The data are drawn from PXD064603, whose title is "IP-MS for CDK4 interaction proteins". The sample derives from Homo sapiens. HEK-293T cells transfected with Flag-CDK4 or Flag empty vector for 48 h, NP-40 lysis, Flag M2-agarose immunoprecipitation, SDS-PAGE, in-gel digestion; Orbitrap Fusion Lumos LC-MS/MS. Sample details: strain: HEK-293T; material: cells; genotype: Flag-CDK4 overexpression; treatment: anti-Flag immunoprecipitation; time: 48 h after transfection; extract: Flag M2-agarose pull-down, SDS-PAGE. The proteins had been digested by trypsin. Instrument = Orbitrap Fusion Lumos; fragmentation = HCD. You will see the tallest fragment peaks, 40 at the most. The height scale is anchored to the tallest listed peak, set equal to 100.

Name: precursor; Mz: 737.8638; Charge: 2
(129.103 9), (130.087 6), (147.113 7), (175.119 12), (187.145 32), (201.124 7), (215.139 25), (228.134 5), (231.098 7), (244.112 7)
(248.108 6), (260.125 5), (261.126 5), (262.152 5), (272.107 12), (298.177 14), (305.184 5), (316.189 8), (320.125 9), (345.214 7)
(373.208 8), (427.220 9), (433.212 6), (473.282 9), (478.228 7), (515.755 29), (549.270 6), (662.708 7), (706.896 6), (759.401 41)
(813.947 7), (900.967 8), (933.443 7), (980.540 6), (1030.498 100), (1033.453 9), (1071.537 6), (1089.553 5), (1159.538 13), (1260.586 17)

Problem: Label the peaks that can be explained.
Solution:
175.119	y1 +R
262.152	y2 +S
478.228	y4 +SE
549.270	y5 +A
759.401	y7 +PL
933.443	y8 +C[+71.0371]
1030.498	y9 +P
515.755	y9(2+)
1159.538	y10 +E
1260.586	y11 +T
215.139	b2 +TL
316.189	b3 +T
298.177	b3-H2O
427.220	b4-H2O
187.145	a2
231.098	internal TE
244.112	internal PC[+71.0371]-CO
272.107	internal PC[+71.0371]

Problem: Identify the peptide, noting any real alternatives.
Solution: TLTEPC[+71.0371]PLASESR
ID confidence: 90%

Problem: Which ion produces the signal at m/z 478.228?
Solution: Assignment for m/z 478.228: y4, i.e. the last 4 residues (SESR), charge 1+.